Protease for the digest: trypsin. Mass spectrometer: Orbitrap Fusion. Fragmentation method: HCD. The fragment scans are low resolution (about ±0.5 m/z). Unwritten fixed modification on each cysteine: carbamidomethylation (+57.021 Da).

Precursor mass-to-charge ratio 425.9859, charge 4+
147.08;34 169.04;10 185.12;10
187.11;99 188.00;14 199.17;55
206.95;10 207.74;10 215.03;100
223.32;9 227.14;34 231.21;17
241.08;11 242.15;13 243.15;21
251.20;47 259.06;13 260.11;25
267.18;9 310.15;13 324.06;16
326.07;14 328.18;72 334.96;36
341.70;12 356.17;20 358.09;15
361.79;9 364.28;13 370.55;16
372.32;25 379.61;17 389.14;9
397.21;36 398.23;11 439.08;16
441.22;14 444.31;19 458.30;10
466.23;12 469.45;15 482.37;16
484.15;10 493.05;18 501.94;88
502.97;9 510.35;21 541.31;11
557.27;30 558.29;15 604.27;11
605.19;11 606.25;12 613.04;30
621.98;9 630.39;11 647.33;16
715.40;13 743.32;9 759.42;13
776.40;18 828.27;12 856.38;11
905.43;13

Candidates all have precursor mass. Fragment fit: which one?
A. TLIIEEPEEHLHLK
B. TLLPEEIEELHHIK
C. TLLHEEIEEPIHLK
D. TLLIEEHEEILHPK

TLIIEEPEEHLHLK (A).

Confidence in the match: 99%
Identified fragments:
  147.08 y(1)
  187.11 a(2)
  199.17 y(3)(2+)
  215.03 b(2)
  242.15 y(2)-H2O
  243.15 y(2)-NH3
  260.11 y(2)
  310.15 b(3)-H2O
  328.18 b(3)
  334.96 y(8)(3+)
  397.21 y(3)
  398.23 y(3) M+1
  441.22 b(4)
  501.94 y(8)(2+)
  510.35 y(4)
  647.33 y(5)
  759.42 y(6)-NH3
  776.40 y(6)
  905.43 y(7)